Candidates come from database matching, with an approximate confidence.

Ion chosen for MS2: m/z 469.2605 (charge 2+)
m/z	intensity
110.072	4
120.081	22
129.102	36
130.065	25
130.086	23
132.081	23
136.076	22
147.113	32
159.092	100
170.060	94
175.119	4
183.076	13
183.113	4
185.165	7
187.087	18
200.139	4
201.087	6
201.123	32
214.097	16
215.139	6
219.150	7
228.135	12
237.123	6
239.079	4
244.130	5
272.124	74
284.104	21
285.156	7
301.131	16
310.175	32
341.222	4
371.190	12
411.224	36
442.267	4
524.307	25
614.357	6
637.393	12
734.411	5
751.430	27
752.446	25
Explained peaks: y1-H2O 129.102; y1-NH3 130.086; imm Y 136.076; y1 147.113; imm W 159.092; internal NL-CO 200.139; internal LT 215.139; internal NL 228.135; b2-NH3 284.104; b2 301.131; y2 310.175; y3 411.224; internal NLLT 442.267; y4 524.307; y5 637.393; y6-NH3 734.411; y6 751.430
First choice: WNLLTYK [confident]
Intensity explained: 50%; Cleavages seen: 6 of 6; Precursor neutral mass: 936.506 Da

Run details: Cleaved with trypsin. The instrument in this experiment was Q Exactive.